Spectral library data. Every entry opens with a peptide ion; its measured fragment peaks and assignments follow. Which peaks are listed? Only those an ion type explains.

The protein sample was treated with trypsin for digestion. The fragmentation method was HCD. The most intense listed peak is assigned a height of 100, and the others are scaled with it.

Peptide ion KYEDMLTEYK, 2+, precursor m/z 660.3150
147.113 / 100.0 [y1]
274.155 / 11.1 [b2-18]
275.138 / 11.7 [b2-17]
292.167 / 22.6 [b2]
310.177 / 80.2 [y2]
376.118 / 11.2 [internal-EDM]
408.140 / 24.0 [internal-YED]
421.209 / 37.4 [b3]
439.221 / 18.8 [y3]
522.253 / 13.1 [y4-18]
536.233 / 13.2 [b4]
540.268 / 32.8 [y4]
651.804 / 32.8 [precursor-17^2]
653.349 / 17.0 [y5]
780.359 / 13.8 [b6]
784.394 / 32.4 [y6]
881.400 / 16.2 [b7]
899.419 / 27.9 [y7]
992.442 / 16.7 [b8-18]
1010.455 / 32.8 [b8]
1028.467 / 73.1 [y8]
1173.519 / 14.8 [b9]
1191.528 / 97.0 [y9]
Probability: 0.99